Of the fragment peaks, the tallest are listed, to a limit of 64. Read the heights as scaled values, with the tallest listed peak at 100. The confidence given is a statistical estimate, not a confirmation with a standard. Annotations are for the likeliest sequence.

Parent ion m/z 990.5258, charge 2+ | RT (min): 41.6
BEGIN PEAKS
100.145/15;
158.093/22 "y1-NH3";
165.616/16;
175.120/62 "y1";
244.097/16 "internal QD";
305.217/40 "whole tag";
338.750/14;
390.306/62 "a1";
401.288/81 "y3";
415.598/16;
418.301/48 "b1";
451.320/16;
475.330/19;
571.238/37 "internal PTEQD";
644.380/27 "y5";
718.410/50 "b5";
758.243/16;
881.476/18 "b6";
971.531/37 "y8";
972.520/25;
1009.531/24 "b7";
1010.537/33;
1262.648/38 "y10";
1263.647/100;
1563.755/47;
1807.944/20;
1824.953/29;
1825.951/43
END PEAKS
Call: (tmtpro)-IGAGDYQPTEQDILR
Match confidence: 99%
Modified residues: a TMTpro tag on the N-terminus
Precursor mass error: +4.3 ppm
Backbone bonds with an ion: 7 of 14
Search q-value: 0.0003
Source protein: Guanine nucleotide-binding protein G(o) subunit alpha (Gnao1, P18872)
Residues: 163-177
Taxon: Mus musculus
Stretches of unproven order: G2-D5, P8-E10, Q11-D12

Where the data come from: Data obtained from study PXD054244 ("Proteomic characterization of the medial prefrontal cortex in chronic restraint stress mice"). organism=Mus musculus. Conditions of this sample: material: medial prefrontal cortex. Digestion protease: trypsin. Measurements were performed with Orbitrap Fusion Lumos as the instrument.